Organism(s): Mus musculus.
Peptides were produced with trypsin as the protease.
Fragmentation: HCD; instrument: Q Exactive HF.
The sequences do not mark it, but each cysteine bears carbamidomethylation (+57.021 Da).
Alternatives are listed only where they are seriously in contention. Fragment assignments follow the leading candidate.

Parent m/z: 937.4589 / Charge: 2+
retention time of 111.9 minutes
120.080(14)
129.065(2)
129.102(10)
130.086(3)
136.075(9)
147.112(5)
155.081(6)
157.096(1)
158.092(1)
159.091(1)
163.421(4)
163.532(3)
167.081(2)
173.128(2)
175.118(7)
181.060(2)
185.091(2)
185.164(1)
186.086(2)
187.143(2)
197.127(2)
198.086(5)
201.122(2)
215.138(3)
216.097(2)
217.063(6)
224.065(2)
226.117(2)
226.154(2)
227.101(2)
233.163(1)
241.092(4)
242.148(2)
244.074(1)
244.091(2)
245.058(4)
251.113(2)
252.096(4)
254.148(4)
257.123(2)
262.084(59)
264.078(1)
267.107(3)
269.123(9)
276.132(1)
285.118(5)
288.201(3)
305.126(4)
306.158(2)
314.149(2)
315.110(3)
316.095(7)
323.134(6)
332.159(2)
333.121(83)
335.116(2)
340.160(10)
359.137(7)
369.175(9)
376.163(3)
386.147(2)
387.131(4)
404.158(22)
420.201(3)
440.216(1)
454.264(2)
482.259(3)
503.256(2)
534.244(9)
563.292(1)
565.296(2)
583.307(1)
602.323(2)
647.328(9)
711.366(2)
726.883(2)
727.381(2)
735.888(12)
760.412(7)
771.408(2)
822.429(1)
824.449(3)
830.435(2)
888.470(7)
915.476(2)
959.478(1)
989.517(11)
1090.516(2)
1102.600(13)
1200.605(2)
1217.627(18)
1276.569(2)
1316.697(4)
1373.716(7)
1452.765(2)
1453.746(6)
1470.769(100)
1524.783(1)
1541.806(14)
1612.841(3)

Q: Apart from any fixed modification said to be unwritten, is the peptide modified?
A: Modified: yes (oxidation on M1).

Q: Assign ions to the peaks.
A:
GV-CO internal 129.102
PG internal 155.081
GV internal 157.096
y1-NH3 158.092
y1 175.118
NA internal 186.086
LT-CO internal 187.143
LT-H2O internal 197.127
b2-CH4SO 198.086
LT internal 215.138
APG internal 226.117
QL internal 242.148
b2-H2O 244.074
b2-NH3 245.058
PGV internal 254.148
NAA internal 257.123
b2 262.084
b3-CH4SO 269.123
a3 305.126
y2 306.158
b3-H2O 315.110
b3-NH3 316.095
b3 333.121
b4-CH4SO 340.160
PGVD internal 369.175
a4 376.163
b4-H2O 386.147
b4-NH3 387.131
b4 404.158
y3 420.201
PGVDL internal 482.259
y4 534.244
PGVDLT internal 583.307
y5 647.328
y13-H2O^2 726.883
y13-NH3^2 727.381
y13^2 735.888
y6 760.412
y14^2 771.408
y7 888.470
y8 989.517
y9 1102.600
y10-NH3 1200.605
y10 1217.627
y11 1316.697
y12 1373.716
y13-H2O 1452.765
y13-NH3 1453.746
y13 1470.769
y14-NH3 1524.783
y14 1541.806
y15 1612.841

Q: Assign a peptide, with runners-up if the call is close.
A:
- M(+15.99)NAAPGVDLTQLLNNMR - 99%

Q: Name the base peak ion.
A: Ion: y13. m/z: 1470.769. Corresponds to the last 13 residues (PGVDLTQLLNNMR), charge 1+.

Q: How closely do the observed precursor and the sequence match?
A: The calculated m/z equals 937.4666; accordingly, the error equals -8.2 ppm.

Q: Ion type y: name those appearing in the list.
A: y1, y2, y3, y4, y5, y6, y7, y8, y9, y10, y11, y12, y13, y14 and y15.